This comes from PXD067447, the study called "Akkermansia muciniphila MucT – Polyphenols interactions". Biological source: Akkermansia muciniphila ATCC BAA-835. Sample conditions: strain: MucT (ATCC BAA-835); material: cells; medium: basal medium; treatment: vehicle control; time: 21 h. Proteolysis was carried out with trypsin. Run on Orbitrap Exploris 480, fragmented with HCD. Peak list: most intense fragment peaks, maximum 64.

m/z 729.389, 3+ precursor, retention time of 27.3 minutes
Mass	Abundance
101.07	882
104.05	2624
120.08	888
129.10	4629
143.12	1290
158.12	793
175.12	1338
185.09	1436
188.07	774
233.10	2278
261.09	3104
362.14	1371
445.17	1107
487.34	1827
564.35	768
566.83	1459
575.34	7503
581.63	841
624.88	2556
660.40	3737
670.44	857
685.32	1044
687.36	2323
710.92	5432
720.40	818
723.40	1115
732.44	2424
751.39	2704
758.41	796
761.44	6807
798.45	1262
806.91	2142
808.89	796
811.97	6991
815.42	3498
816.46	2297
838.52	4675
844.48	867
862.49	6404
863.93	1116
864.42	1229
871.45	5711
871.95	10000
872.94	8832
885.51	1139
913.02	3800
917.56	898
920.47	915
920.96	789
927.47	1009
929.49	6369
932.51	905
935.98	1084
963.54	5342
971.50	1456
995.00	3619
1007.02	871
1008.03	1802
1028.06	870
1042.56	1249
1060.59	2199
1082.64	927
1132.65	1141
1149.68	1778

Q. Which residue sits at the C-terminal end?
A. The residue is arginine (R).

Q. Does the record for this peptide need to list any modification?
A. The answer is no.

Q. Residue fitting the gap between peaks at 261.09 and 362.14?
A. Peak-to-peak difference 101.05; matches threonine (T), residue mass 101.05.

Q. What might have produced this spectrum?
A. METTTTTTAVPPLELTRAPR 0.99

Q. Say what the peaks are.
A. {"175.12": "y1+", "1149.68": "y10+", "575.34": "y10++", "624.88": "y11++", "660.40": "y12++", "710.92": "y13++", "761.44": "y14++", "811.97": "y15++", "862.49": "y16++", "913.02": "y17++", "963.54": "y18++", "1028.06": "y19++", "261.09": "b2+", "362.14": "b3+", "1132.65": "y10-NH3+", "566.83": "y10-NH3++", "445.17": "b4-H2O+", "233.10": "a2+", "104.05": "Imm-M"}